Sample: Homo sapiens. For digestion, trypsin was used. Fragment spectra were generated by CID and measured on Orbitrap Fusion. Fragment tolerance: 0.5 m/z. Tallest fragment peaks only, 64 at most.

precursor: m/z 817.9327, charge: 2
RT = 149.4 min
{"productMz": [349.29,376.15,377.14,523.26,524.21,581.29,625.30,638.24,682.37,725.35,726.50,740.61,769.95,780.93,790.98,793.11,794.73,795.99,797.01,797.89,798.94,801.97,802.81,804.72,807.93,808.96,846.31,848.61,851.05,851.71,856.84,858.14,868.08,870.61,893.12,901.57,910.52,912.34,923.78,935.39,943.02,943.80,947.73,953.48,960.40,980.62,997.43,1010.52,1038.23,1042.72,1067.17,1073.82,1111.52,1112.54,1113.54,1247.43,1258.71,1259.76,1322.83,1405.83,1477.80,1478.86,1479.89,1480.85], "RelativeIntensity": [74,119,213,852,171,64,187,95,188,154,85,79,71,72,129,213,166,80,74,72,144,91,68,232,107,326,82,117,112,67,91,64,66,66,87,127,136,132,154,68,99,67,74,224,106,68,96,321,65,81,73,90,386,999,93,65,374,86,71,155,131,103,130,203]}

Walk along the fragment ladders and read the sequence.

The neutral mass calculated from the precursor m/z 817.9327 and charge 2+ is 1633.851 Da.

y series read C-terminus first; origin at water plus a proton (19.018):
y1 376.15: +357.13 = K(+229.16)
y2 523.26: +147.11 = F
y3 638.24: +114.98 = D
y4 725.35: +87.11 = S
y6 953.48: +228.13 = a gap (could be D + L/I, or E + V, or M + P, or N + N, in either order)
y7 1010.52: +57.04 = G
y8 1111.52: +101.00 = T
y9 1258.71: +147.19 = F
Going from the last y ion to the whole peptide (MH+): 376.15 = F with the terminal +229.16

b series, read from the N-terminus, starting from a proton (1.007):
b1 377.14: +376.13 = F with the terminal +229.16
b3 625.30: +248.16 = a gap (could be F + T, or M(+15.99) + T, in either order)
b4 682.37: +57.07 = G
b6 910.52: +228.15 = a gap (could be D + L/I, or E + V, or M + P, or N + N, in either order)
b7 997.43: +86.91 = S
b8 1112.54: +115.11 = D
Going from the last b ion to the whole peptide (MH+ minus water): 504.31 = a gap (could be F + K(+229.16), or K(+229.16) + M(+15.99), in either order)

Putting the steps together: (tmt)-FFTG[gap 228.15]SDFK(tmt). This is not a full sequence.

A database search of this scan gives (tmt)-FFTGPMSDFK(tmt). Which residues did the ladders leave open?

228.15: PM, 228.093 by calculation
Its calculated mass is 1633.858 Da, and the precursor gives 1633.851.

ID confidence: 0.99
Fragment matches: 1112.54 (b8) | 523.26 (y2) | 1111.52 (y8) | 1258.71 (y9) | 808.96 (parent-H2O++) | 1010.52 (y7) | 953.48 (y6) | 377.14 (b1) | 682.37 (b4) | 625.30 (b3) | 725.35 (y4) | 910.52 (b6) | 376.15 (y1) | 997.43 (b7) | 638.24 (y3) | 1113.54 (b8 13C) | 1259.76 (y9 13C) | 726.50 (y4 13C) | 349.29 (a1) | 935.39 (y6-H2O)